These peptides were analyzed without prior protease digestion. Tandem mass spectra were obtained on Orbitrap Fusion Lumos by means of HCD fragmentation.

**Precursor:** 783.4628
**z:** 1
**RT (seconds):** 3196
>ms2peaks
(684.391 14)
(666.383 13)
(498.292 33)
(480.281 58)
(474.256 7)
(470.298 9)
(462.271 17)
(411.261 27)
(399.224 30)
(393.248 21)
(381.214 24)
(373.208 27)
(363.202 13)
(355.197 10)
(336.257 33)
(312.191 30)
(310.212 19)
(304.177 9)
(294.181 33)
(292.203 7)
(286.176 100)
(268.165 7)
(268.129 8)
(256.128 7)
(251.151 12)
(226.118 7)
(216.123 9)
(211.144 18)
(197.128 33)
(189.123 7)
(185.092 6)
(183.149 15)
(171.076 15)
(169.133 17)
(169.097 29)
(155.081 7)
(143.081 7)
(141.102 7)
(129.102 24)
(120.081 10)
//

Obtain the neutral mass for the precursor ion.
In daltons, 782.456, from (m/z − 1.00728) × 1.

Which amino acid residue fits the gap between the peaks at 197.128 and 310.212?
Gap 113.084: leucine or isoleucine (L/I), residue mass 113.084.

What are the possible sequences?
VPITSPAV
Posterior probability: 98%
Next best: none found

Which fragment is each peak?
[(141.102, "internal PA-CO"), (169.097, "internal PA"), (169.133, "a2"), (183.149, "internal PI-CO"), (185.092, "internal SP"), (189.123, "y2"), (197.128, "b2"), (211.144, "internal PI"), (256.128, "internal SPA"), (268.165, "y3-H2O"), (286.176, "y3"), (294.181, "internal PIT-H2O"), (310.212, "b3"), (312.191, "internal PIT"), (355.197, "y4-H2O"), (373.208, "y4"), (393.248, "b4-H2O"), (399.224, "internal PITS"), (411.261, "b4"), (470.298, "a5"), (474.256, "y5"), (480.281, "b5-H2O"), (498.292, "b5"), (666.383, "b7"), (684.391, "y7")]